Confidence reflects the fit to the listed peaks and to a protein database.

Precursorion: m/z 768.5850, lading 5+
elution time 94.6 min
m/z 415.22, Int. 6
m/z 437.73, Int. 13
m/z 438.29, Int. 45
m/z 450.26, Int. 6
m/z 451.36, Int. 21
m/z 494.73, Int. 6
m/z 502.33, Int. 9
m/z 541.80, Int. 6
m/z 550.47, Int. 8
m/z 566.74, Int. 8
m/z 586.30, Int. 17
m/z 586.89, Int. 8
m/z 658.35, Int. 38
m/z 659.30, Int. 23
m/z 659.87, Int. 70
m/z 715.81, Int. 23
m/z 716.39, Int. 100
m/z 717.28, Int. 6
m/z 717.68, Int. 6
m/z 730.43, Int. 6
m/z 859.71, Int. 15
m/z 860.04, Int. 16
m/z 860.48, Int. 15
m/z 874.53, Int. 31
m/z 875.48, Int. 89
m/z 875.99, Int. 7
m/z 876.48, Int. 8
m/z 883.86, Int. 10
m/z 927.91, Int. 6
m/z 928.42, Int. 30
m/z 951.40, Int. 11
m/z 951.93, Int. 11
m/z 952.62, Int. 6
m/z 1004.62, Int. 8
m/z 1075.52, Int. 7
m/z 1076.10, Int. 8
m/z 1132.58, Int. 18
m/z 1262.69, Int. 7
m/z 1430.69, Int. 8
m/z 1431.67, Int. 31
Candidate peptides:
1. (+304.21)-ALGALVDSC(+57.02)APGLC(+57.02)PDWDSWDASK(+304.21)PVTN(+0.98)AR | uncertain
2. (+304.21)-ALGALVDSC(+57.02)APGLC(+57.02)PDWDSWDASK(+304.21)PVTNAR(+0.98) | outside chance
Too few site-determining ions to place the modification firmly.
Fragment annotation for the leading candidate: y6 (658.35) | y16+++ (717.68) | b5 (730.43) | y20+++ (860.04) | y21+++ (883.86) | b16++ (951.40) | y16++ (1075.52) | b10 (1262.69)

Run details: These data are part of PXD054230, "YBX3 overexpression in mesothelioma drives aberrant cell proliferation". Sample organism: Homo sapiens. The digesting enzyme was trypsin. Spectra were acquired by CID fragmentation; the instrument was Orbitrap Fusion Lumos. Fragment m/z values are accurate only to about 0.5.